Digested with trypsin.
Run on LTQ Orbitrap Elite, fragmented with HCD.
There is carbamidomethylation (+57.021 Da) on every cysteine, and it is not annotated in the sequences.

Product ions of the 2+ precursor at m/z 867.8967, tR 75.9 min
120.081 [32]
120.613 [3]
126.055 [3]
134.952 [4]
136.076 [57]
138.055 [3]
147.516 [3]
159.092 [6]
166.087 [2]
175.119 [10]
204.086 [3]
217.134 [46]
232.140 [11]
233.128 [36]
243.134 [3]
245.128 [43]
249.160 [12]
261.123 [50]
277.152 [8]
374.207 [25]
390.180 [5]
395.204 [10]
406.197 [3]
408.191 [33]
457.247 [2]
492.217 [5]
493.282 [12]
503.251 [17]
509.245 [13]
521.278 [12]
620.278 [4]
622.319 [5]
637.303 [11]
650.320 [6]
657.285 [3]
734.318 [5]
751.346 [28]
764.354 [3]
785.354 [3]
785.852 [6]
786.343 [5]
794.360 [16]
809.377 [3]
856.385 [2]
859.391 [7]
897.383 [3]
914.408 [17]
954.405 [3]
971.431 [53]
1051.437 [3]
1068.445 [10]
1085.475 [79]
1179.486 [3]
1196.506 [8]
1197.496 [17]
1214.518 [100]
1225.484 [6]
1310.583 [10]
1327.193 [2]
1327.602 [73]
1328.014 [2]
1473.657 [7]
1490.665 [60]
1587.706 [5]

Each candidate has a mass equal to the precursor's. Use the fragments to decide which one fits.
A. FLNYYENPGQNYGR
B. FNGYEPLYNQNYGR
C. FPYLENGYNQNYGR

FPYLENGYNQNYGR, choice C.

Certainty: very strong, 99%
Ions assigned:
y10	1214.518
y9	1085.475
y11	1327.602
y12	1490.665
Y immonium	136.076
y8	971.431
int. PY	261.123
a2	217.134
b2	245.128
int. PY-CO	233.128
b3	408.191
F immonium	120.081
y6	751.346
int. PYL	374.207
y10-NH3	1197.496
int. PYLE	503.251
y7	914.408
y13 2+	794.360
y4	509.245
int. YL-CO	249.160
a4	493.282
b4	521.278
y2	232.140
y5	637.303
y1	175.119
y9-NH3	1068.445
y3	395.204
y11-NH3	1310.583
y10-H2O	1196.506
int. YL	277.152
p-NH3 2+	859.391
b5	650.320
y13-NH3 2+	785.852
a5	622.319
y13	1587.706
y6-NH3	734.318
b3-H2O	390.180
y4-NH3	492.217
y5-NH3	620.278
y8-NH3	954.405
int. LE	243.134
b6	764.354
int. YLE	406.197
y7-NH3	897.383
y13-H2O 2+	785.354